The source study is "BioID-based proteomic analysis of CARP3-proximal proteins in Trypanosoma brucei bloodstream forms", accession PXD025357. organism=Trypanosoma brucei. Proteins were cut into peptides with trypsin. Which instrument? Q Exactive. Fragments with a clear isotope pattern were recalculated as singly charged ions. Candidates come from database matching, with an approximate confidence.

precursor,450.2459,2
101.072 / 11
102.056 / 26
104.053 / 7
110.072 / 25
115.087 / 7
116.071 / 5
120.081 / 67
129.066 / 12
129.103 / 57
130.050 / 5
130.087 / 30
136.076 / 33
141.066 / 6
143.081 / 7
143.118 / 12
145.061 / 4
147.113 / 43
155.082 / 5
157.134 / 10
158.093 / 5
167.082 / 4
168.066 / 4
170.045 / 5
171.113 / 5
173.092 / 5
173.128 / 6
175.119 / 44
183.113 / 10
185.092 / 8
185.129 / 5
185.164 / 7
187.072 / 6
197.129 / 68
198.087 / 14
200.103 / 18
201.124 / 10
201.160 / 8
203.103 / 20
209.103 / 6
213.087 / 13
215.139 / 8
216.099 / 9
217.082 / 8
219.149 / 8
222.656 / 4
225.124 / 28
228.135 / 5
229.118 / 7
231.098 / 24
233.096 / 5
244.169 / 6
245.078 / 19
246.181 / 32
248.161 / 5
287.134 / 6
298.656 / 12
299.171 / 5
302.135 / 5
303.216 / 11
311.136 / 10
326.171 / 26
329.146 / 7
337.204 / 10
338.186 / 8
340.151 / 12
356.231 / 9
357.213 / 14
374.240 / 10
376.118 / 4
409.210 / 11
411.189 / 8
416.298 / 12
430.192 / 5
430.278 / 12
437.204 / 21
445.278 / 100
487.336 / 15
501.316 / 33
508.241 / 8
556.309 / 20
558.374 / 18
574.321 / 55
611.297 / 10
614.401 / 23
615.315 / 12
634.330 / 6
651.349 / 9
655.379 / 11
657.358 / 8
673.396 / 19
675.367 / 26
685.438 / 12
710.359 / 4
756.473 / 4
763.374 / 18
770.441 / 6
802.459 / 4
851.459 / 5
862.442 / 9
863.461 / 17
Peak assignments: 147.113 [y1], 246.181 [y2], 374.240 [y3], 445.278 [y4], 574.321 [y5], 675.367 [y6], 338.186 [y6^2], 225.124 [b2], 326.171 [b3], 129.103 [y1-H2O], 130.087 [y1-NH3], 356.231 [y3-H2O], 357.213 [y3-NH3], 556.309 [y5-H2O], 657.358 [y6-H2O], 770.441 [y7-H2O], 437.204 [b4-H2O], 508.241 [b5-H2O], 197.129 [a2], 299.171 [int AQV], 302.135 [int TEA], 311.136 [int EAQ-H2O], 329.146 [int EAQ], 430.192 [int TEAQ], 101.072 [imm(Q)], 102.056 [imm(E)]
Call: [Gln->pyro-Glu]-QLTEAQVK
ID confidence: 99%
Modifications: cyclisation to pyroglutamate on the N-terminus
Monoisotopic mass: 898.4760 Da
Matched intensity: 43%
Cleavages seen: 6 of 7
From protein: Heat shock protein, mitochondrial, putative (Tb11.02.0250, Q386P5)
Species: Trypanosoma brucei
Precursor neutral mass: 898.477 Da